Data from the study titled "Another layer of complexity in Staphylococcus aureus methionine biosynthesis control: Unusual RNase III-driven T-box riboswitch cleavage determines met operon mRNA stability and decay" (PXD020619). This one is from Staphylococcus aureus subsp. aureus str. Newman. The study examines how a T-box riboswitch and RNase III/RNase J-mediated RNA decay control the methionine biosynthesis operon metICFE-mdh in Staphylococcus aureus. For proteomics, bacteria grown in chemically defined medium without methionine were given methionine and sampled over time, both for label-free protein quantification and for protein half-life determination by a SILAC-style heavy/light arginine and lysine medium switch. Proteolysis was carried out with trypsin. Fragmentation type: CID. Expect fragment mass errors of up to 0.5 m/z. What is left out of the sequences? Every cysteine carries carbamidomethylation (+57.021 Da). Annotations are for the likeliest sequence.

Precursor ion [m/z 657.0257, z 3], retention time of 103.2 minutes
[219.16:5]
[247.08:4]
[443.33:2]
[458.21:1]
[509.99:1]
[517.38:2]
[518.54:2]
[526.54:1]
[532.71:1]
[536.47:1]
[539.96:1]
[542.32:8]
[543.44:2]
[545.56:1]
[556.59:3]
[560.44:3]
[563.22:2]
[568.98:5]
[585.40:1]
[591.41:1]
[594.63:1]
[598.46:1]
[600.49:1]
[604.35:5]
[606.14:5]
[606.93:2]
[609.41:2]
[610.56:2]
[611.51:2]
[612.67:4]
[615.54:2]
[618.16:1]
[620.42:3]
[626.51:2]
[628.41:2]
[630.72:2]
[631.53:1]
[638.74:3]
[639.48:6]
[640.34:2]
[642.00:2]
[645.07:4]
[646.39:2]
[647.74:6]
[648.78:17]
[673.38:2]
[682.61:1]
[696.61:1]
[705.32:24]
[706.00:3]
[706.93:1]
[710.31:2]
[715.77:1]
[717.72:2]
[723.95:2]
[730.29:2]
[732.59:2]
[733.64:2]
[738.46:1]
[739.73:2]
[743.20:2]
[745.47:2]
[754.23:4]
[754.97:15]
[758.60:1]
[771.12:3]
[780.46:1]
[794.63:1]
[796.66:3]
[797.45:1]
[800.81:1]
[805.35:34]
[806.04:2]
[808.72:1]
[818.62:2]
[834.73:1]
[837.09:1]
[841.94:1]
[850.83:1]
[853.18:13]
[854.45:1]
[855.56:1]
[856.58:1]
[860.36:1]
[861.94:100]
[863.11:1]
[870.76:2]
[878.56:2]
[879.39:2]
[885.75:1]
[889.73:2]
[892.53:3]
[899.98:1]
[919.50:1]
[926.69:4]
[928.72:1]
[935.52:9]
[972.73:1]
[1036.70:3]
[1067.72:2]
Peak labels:
563.22,y9++
620.42,y10++
648.78,y11++
705.32,y12++
754.97,y13++
805.35,y14++
861.94,y15++
935.52,y16++
247.08,b2+
560.44,b5+
673.38,b6+
853.18,y15-H2O++
542.32,b5-H2O+
219.16,a2+
543.44,b5-H2O+ isotope
Call: VFLTVLGNDK[Label:13C(6)15N(2)]EVENTFK[Label:13C(6)15N(2)]
Est. probability: 0.99
Mods: a heavy SILAC label on K10 and a heavy SILAC label on K17; Elemental formula: C77[13C]12H141N17[15N]4O28; Mass error: +0.7 ppm; Matched intensity: 60%; Backbone bonds with an ion: 8 of 16; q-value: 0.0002; Protein: Ribosome-binding factor A (rbfA, A6QGG9); Position in protein: 49-65; Organism: Staphylococcus aureus; Observed mass: 1968.055 Da; Stretches of unproven order: D9-K17